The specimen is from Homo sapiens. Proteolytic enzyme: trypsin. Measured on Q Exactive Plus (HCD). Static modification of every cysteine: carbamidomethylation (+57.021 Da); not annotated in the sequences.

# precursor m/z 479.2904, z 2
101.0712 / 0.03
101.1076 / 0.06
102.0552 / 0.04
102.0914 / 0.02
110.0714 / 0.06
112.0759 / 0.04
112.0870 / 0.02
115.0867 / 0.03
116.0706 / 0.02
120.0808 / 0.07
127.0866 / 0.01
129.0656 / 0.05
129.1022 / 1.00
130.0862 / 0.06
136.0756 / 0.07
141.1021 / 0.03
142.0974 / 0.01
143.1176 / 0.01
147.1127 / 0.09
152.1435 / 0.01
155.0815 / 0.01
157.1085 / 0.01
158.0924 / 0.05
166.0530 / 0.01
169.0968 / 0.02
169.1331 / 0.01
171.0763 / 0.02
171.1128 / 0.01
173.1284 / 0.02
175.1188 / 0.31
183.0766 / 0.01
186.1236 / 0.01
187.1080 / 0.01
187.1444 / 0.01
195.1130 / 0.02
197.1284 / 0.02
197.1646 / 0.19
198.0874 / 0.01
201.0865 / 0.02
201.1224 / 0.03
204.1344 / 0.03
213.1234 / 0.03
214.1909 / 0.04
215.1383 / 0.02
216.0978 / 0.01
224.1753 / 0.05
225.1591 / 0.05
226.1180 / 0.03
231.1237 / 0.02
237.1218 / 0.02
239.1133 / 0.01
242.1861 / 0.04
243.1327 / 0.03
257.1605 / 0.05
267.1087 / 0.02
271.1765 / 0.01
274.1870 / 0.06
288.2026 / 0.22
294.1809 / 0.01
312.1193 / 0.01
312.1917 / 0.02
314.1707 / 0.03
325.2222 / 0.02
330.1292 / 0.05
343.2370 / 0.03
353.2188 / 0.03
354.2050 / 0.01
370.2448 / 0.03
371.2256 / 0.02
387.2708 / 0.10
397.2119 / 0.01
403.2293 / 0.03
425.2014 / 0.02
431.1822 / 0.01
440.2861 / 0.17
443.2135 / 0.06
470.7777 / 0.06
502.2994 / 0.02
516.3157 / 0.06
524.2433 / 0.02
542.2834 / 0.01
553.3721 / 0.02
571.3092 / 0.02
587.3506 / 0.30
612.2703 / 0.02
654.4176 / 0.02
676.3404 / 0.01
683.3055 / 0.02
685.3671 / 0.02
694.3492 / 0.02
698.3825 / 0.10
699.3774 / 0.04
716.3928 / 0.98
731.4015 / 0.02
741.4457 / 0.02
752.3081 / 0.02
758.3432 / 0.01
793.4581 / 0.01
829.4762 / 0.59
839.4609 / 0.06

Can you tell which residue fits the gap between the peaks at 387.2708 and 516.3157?
Gap of 129.0449 observed, consistent with residue mass 129.0426 for glutamate (E).

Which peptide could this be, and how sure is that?
KIEAEIVR
Reliability: secure, 99%
Runners-up: none in contention

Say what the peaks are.
175.12 (y1); 274.19 (y2); 387.27 (y3); 516.32 (y4); 587.35 (y5); 294.18 (y5^2); 716.39 (y6); 829.48 (y7); 242.19 (b2); 371.23 (b3); 571.31 (b5); 157.11 (y1-H2O); 158.09 (y1-NH3); 257.16 (y2-NH3); 370.24 (y3-NH3); 698.38 (y6-H2O); 224.18 (b2-H2O); 225.16 (b2-NH3); 353.22 (b3-H2O); 354.21 (b3-NH3); 213.12 (b4-NH3^2); 101.11 (a1); 214.19 (a2); 343.24 (a3); 470.78 (precursor-NH3^2); 183.08 (internal-EA-H2O); 201.09 (internal-EA); 215.14 (internal-IE-CO); 243.13 (internal-IE); 312.12 (internal-EAE-H2O); 314.17 (internal-IEA); 330.13 (internal-EAE); 443.21 (internal-IEAE); 102.06 (immonium E); 112.09 (immonium R-NH3)

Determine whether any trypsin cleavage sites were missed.
Missed cleavages: 1; C-terminal to K1.

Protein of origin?
Sphingosine-1-phosphate lyase 1 (SGPL1, O95470), residues 183 to 190.